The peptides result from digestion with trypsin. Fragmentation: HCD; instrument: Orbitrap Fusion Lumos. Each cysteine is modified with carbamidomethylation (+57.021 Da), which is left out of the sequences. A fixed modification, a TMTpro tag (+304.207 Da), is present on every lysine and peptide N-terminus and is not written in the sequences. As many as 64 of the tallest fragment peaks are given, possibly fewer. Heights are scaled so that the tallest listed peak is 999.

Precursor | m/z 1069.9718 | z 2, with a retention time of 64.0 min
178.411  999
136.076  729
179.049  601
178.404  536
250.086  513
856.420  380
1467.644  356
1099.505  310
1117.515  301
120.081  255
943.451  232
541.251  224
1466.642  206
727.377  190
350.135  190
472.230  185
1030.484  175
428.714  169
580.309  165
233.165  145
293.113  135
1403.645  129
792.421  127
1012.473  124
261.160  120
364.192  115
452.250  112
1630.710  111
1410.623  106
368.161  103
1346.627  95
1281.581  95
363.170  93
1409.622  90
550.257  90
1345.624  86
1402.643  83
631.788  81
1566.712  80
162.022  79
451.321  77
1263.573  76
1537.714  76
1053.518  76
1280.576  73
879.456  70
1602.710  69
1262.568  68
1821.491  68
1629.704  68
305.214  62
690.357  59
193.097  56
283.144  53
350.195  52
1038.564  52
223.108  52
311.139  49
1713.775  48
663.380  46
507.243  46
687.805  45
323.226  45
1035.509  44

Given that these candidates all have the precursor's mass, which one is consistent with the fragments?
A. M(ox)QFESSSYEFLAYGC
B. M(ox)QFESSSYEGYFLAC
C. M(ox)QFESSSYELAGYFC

M(ox)QFESSSYEGYFLAC, candidate B. The matched b and y ions number 10 for A, 14 for B and 10 for C.

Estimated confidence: 0.99
Fragment annotation: [(120.081, "immonium F"), (136.076, "immonium Y"), (179.049, "y1"), (233.165, "internal FL-CO"), (250.086, "y2"), (261.160, "internal FL"), (283.144, "internal YF-CO"), (293.113, "internal YE"), (305.214, "intact tag"), (311.139, "internal YF"), (350.135, "internal YEG"), (363.170, "y3"), (368.161, "internal GYF"), (452.250, "b1"), (580.309, "b2"), (663.380, "b3-CH4SO"), (727.377, "b3"), (792.421, "b4-CH4SO"), (856.420, "b4"), (879.456, "b5-CH4SO"), (943.451, "b5"), (1012.473, "b6-H2O"), (1030.484, "b6"), (1053.518, "b7-CH4SO"), (1099.505, "b7-H2O"), (1117.515, "b7"), (1262.568, "b8-H2O"), (1263.573, "b8-H2O M+1"), (1280.576, "b8"), (1281.581, "b8 M+1"), (1345.624, "b9-CH4SO"), (1346.627, "b9-CH4SO M+1"), (1402.643, "b10-CH4SO"), (1403.645, "b10-CH4SO M+1"), (1409.622, "b9"), (1410.623, "b9 M+1"), (1466.642, "b10"), (1467.644, "b10 M+1"), (1629.704, "b11"), (1630.710, "b11 M+1")]